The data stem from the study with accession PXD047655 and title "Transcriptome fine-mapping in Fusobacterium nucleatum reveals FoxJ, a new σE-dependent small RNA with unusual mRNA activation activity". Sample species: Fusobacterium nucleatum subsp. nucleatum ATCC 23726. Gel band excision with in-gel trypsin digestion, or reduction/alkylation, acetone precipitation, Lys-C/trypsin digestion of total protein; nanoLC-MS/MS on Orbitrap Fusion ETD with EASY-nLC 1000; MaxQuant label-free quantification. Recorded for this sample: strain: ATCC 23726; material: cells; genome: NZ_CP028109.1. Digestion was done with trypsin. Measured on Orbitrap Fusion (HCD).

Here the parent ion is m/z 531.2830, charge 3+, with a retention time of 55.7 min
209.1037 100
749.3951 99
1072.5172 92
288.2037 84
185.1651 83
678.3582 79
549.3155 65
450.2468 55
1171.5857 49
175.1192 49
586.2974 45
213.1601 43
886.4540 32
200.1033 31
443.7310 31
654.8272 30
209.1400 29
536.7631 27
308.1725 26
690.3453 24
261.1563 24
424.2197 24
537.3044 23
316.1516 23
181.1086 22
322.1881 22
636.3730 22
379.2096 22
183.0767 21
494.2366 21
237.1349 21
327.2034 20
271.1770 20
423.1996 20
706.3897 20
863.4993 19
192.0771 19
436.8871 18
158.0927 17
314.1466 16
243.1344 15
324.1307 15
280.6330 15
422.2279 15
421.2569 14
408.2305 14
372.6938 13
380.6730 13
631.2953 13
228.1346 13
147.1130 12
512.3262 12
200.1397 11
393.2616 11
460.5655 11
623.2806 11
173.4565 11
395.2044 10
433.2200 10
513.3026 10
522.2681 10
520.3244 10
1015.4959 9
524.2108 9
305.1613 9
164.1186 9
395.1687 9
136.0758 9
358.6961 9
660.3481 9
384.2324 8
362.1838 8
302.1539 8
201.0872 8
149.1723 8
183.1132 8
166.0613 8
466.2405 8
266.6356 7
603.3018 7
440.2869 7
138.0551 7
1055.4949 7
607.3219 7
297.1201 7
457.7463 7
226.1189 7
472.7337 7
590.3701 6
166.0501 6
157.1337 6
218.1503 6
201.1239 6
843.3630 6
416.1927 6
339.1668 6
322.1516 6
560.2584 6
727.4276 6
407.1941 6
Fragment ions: y1+ = 175.1192 | y2+ = 322.1881 | y3+ = 379.2096 | y4+ = 450.2468 | y5+ = 549.3155 | y6+ = 678.3582 | y7+ = 749.3951 | y8+ = 886.4540 | y8++ = 443.7310 | y9+ = 1015.4959 | y10+ = 1072.5172 | y10++ = 536.7631 | y11+ = 1171.5857 | y11++ = 586.2974 | y12++ = 654.8272 | y12+++ = 436.8871 | y13++ = 690.3453 | y13+++ = 460.5655 | b2+ = 213.1601 | b4+ = 421.2569 | b5+ = 520.3244 | b7+ = 706.3897 | b8++ = 422.2279 | b9++ = 457.7463 | b10++ = 522.2681 | b12++ = 607.3219 | y1-NH3+ = 158.0927 | y2-NH3+ = 305.1613 | y3-NH3+ = 362.1838 | y4-NH3+ = 433.2200 | y6-H2O+ = 660.3481 | y10-NH3+ = 1055.4949 | a2+ = 185.1651 | a4+ = 393.2616 | AH-CO internal = 181.1086 | AE-H2O internal = 183.0767 | AE internal = 201.0872 | AH internal = 209.1037 | HV-CO internal = 209.1400 | VAG internal = 228.1346 | HV internal = 237.1349 | AHV internal = 308.1725 | GEH internal = 324.1307 | GEHA internal = 395.1687 | HVGE internal = 423.1996
ID: VLAHVGEHAEVAGFR 99%
Modifications: none
Molecular formula: C71H110N22O20
Calculated monoisotopic mass: 1590.8267 Da
Precursor error: +0.3 ppm
Bond coverage: 13 of 14
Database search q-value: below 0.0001
Residues whose order the peaks leave open: V1-L2
Probable second peptide in the scan: AQNIVLYNK (2+), giving y1+ = 147.1130 | b2+ = 200.1033 | y2+ = 261.1563 | b3+ = 314.1466 | y3+ = 424.2197 | y4+ = 537.3044 | y5+ = 636.3730 | y7+ = 863.4993